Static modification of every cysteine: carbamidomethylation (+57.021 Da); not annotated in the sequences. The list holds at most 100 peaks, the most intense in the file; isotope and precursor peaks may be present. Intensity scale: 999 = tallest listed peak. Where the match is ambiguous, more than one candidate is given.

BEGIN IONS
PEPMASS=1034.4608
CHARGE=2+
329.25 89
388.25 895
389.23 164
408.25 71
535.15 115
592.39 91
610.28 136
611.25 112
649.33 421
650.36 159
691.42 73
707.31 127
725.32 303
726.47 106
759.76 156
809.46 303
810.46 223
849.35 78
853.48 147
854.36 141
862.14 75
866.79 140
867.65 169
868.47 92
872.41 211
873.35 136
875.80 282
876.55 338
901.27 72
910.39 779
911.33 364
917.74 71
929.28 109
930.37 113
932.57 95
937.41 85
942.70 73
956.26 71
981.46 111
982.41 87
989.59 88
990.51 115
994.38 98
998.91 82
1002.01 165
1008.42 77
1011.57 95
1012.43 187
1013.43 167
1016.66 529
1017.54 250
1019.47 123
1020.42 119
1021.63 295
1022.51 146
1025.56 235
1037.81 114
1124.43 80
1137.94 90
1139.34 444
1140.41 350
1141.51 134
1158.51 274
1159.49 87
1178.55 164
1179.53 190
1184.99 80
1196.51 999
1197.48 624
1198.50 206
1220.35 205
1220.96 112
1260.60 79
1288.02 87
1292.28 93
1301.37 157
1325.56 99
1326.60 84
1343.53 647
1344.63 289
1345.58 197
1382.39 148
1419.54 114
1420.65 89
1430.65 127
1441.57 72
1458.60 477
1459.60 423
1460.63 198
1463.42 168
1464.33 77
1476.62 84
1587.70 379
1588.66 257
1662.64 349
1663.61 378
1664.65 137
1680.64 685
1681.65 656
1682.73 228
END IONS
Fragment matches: 388.25 [y4], 535.15 [y5], 592.39 [y6], 649.33 [y7], 809.46 [y8], 910.39 [y9], 1139.34 [y11], 1196.51 [y12], 1343.53 [y13], 1458.60 [y14], 1587.70 [y15], 932.57 [y17 2+], 610.28 [b5], 725.32 [b6], 872.41 [b7], 929.28 [b8], 1158.51 [b10], 1419.54 [b12], 1476.62 [b13], 1680.64 [b15], 1178.55 [y12-H2O], 1179.53 [y12-NH3], 1325.56 [y13-H2O], 1441.57 [y14-NH3], 707.31 [b6-H2O], 1012.43 [b9-H2O], 1662.64 [b15-H2O], 901.27 [a8], 1025.56 [parent-H2O 2+], 389.23 [y4 isotope], 650.36 [y7 isotope], 726.47 [b6 isotope], 873.35 [b7 isotope], 911.33 [y9 isotope], 1140.41 [y11 isotope], 1159.49 [b10 isotope], 1197.48 [y12 isotope], 1344.63 [y13 isotope], 1420.65 [b12 isotope], 1459.60 [y14 isotope], 1588.66 [y15 isotope], 1663.61 [b15-H2O isotope], 1681.65 [b15 isotope]
Leading candidate: FGIYEDFGTQTCGGFPGSK - 99%
Mods: only the fixed ones; Calculated mass: 2066.9044 Da; Precursor mass error: +1.3 ppm; Explained intensity: 62%; Stretches of unproven order: F1-G2, I3-Y4, T9-Q10, P16-K19

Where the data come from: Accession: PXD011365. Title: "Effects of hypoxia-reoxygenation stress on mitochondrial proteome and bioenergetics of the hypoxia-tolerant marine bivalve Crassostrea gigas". Source organism: Magallana gigas. The peptides result from digestion with trypsin. Fragment masses are of low resolution, good to about 0.5 m/z.